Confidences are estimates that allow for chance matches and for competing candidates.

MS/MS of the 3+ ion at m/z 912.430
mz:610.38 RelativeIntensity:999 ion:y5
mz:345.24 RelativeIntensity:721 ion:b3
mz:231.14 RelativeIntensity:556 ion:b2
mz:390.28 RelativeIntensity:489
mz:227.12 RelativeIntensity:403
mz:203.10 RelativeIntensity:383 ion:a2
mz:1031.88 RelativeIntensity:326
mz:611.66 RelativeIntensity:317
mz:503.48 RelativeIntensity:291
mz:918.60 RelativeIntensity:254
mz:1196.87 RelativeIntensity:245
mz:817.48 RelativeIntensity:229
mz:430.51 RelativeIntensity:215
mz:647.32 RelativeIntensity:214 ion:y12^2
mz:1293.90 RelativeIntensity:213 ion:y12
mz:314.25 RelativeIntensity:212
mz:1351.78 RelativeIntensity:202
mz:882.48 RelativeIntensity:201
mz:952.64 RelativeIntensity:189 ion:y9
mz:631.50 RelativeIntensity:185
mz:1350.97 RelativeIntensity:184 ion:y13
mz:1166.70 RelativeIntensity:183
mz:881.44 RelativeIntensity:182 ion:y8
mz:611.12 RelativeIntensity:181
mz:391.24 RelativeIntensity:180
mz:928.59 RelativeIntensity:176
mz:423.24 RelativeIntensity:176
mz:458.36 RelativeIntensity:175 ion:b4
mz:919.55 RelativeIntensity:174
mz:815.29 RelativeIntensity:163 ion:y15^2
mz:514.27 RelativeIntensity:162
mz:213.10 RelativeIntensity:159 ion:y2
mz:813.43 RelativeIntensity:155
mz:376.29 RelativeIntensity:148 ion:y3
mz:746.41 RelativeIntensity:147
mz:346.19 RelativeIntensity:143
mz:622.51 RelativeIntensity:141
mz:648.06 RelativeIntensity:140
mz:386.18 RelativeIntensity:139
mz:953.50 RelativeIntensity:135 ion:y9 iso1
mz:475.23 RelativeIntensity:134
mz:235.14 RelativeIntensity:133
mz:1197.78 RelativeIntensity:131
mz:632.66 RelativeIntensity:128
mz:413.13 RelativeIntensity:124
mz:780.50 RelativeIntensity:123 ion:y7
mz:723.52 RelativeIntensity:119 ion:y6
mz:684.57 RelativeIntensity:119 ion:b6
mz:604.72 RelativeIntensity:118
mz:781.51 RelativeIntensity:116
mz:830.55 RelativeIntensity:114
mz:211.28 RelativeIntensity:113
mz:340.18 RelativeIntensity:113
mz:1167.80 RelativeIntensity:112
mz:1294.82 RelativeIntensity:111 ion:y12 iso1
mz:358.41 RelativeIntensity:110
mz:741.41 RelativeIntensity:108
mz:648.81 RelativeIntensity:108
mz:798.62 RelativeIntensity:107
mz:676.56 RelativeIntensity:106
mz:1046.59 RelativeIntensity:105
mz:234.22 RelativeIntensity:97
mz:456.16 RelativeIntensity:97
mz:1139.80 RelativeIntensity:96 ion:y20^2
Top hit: TENLPEYIFYDGPPFATGLPHYGH, probability 0.99
Chemical formula: C130H175N29O37
Monoisotopic mass: 2734.2704 Da
Bond coverage: 14 of 23
Cleavage: one end was not made by the enzyme
Order not shown by the fragments: T1-E2, P5-E6, Y7-F9, Y10-D11, P13-F15, P20-H21, G23-H24

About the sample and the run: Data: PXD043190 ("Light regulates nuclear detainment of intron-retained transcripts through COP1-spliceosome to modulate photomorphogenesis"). Taxonomy: Arabidopsis thaliana. Sample conditions: genotype: DCS4 overexpression (Flag tag); treatment: immunoprecipitation bait DCS4 (Flag tag). The protease here was trypsin. Spectra were recorded on Orbitrap Fusion using HCD fragmentation. Fragment tolerance: 0.5 m/z.